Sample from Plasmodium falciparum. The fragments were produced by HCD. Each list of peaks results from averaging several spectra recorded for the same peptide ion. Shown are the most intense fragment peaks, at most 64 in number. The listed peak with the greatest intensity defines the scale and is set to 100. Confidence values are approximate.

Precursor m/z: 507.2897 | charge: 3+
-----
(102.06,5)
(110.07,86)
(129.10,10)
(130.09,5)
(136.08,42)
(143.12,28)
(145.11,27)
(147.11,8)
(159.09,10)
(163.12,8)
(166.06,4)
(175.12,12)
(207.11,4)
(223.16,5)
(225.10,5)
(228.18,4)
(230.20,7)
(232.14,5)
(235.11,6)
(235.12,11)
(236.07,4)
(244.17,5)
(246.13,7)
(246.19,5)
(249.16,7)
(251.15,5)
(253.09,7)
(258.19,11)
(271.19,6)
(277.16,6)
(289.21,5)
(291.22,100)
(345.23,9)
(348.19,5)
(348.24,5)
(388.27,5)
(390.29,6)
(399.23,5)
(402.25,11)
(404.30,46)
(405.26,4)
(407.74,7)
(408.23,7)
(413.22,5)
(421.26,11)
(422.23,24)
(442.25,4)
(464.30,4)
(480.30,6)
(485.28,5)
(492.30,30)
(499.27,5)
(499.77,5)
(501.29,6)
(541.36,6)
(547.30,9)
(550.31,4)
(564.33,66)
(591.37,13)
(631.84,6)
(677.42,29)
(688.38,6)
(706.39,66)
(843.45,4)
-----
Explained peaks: y1 (291.22), y2 (404.30), y3 (564.33), y4 (677.42), y5^2+ (407.74), y8^2+ (550.31), y9^2+ (631.84), b1 (258.19), b2 (421.26), b3 (492.30), b4 (591.37), b5 (706.39), b6 (843.45), b6^2+ (422.23), y3-NH3 (547.30), y5-NH3^2+ (399.23), b5-H2O (688.38), b6-H2O^2+ (413.22), a1 (230.20), a3 (464.30), precursor-H2O^3+ (501.29), int YA-CO (207.11), int HL-CO (223.16), int DH-CO (225.10), int YA (235.11), int HL (251.15), int DH (253.09), imm. H (110.07), imm. Y (136.08), tag ion (145.11)
Ranked matches: {"(+144.10)-LYAVDHLC(+57.02)IK(+144.10)": "confident, 99%"}
Mods: an iTRAQ 4-plex tag on the N-terminus, carbamidomethylation on C8 and an iTRAQ 4-plex tag on K10; Elemental formula: C64[13C]6H114N16[15N]2O17S; Calculated mass: 1518.8472 Da; Explained intensity: 73%; Bonds covered: 9 of 9; Residues the ladder does not order: none